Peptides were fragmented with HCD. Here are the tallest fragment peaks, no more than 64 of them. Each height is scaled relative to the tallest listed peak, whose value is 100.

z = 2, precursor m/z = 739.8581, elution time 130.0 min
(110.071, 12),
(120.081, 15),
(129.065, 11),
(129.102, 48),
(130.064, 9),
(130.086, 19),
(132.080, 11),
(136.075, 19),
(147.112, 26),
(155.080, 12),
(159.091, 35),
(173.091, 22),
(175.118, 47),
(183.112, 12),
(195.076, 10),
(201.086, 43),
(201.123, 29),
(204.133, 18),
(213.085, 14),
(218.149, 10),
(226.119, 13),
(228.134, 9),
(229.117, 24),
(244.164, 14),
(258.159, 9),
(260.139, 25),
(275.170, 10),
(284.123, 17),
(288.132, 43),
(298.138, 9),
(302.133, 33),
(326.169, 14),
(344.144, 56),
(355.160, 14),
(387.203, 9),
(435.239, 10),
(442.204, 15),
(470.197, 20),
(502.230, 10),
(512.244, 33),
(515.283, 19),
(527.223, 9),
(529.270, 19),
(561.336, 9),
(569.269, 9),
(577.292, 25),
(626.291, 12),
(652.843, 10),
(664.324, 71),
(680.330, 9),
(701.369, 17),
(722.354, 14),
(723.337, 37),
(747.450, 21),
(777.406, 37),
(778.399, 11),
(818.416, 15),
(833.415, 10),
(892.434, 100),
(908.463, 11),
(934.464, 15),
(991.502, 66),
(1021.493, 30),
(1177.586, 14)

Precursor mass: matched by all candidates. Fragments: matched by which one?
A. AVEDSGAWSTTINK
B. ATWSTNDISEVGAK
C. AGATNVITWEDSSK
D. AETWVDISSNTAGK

It is D, AETWVDISSNTAGK.

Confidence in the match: firm
Assignments:
129.07 int AG
129.10 y1-H2O
130.09 y1-NH3
147.11 y1
159.09 immonium W
173.09 a2
183.11 int IS-H2O
201.09 b2
201.12 int IS
204.13 y2
229.12 int DI
260.14 int TW-CO
275.17 y3
284.12 b3-H2O
288.13 int TW
302.13 b3
387.20 int TWV
470.20 b4-H2O
502.23 int TWVD
569.27 b5-H2O
577.29 y6
664.32 y7
777.41 y8
892.43 y9
991.50 y10
1177.59 y11